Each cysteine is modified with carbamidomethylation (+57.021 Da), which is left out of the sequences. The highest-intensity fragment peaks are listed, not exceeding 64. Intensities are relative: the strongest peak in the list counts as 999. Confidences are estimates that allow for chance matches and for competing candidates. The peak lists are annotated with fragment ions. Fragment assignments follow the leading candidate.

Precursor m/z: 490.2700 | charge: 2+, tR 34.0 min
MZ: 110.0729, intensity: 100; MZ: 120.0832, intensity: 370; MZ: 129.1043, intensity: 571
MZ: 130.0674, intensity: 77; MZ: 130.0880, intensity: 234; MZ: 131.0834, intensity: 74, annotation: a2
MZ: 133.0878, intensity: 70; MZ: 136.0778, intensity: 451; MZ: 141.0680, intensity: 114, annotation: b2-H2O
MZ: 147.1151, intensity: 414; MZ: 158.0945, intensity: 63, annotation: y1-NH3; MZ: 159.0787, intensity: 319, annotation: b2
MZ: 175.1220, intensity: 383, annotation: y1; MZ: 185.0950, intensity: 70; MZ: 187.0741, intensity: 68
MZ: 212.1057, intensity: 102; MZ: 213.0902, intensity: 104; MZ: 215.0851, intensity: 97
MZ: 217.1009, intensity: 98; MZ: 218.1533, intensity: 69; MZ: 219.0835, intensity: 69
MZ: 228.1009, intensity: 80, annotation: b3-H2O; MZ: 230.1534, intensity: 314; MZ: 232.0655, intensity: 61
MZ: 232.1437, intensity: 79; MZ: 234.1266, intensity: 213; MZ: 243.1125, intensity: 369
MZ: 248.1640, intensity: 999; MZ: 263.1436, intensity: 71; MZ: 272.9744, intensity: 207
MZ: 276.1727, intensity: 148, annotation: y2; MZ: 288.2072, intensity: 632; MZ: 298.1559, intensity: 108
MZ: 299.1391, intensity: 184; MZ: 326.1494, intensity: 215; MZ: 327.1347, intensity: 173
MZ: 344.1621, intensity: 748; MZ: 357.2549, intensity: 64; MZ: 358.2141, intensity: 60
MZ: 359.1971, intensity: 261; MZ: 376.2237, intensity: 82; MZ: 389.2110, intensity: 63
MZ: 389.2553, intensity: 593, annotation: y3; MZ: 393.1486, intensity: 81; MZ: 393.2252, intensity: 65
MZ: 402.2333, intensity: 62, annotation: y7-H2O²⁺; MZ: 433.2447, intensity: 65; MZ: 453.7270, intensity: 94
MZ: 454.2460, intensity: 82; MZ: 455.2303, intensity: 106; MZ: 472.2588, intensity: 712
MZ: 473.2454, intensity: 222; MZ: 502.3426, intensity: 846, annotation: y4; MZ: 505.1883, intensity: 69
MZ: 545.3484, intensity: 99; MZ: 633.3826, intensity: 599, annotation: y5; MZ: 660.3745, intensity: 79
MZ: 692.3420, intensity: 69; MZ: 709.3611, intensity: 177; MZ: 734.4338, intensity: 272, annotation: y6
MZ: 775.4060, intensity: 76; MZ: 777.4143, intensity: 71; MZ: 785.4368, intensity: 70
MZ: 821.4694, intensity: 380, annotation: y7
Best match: GTSTMLLTR - secure
Modified residues: none
Mass error: +8.8 ppm
Cleavages seen: 7 of 8
Source protein: Thioredoxin domain-containing protein 16 (TXNDC16, Q9P2K2)
Measured neutral mass: 978.525 Da
Residues the ladder does not order: G1-T2

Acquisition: Material from Homo sapiens was analysed. Enzymatic digestion was performed using trypsin. Fragmentation used: HCD.